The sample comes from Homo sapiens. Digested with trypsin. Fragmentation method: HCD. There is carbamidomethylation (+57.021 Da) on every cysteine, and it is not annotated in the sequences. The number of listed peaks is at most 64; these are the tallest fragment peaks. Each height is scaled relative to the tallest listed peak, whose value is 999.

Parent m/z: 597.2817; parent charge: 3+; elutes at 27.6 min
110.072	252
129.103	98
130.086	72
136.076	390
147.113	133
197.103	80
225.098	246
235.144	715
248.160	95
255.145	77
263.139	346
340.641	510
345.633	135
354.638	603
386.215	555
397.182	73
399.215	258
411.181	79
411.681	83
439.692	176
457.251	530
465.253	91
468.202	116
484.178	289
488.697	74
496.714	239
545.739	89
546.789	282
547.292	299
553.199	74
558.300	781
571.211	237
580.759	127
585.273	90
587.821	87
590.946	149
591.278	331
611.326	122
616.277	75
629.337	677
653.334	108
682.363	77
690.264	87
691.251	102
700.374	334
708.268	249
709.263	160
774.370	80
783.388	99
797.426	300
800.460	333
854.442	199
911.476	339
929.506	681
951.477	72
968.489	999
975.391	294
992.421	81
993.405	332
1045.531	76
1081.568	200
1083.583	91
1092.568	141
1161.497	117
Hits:
1) (pyro)-QNSGDSHLGGGPAATAGGPR: 90%
Mods: cyclisation to pyroglutamate on the N-terminus
Precursor error: +5.2 ppm
Protein match: Sex comb on midleg-like protein 4 (SCML4, Q8N228)
Species: Homo sapiens
Observed mass: 1788.823 Da
Fragment assignments: 110.072 -> immonium H, 197.103 -> int(SH-CO), 225.098 -> int(SH), 255.145 -> y2-NH3, 386.215 -> y4, 399.215 -> y9++, 457.251 -> y5, 488.697 -> b11-NH3++, 545.739 -> b12++, 558.300 -> y6, 591.278 -> precursor-H2O+++, 611.326 -> y7-H2O, 629.337 -> y7, 653.334 -> y15++, 682.363 -> y8-H2O, 691.251 -> b7-H2O, 700.374 -> y8, 709.263 -> b7, 774.370 -> y18-NH3++, 797.426 -> y9, 854.442 -> y10, 911.476 -> y11, 951.477 -> y12-NH3, 968.489 -> y12, 975.391 -> b11-H2O, 993.405 -> b11, 1081.568 -> y13, 1161.497 -> b13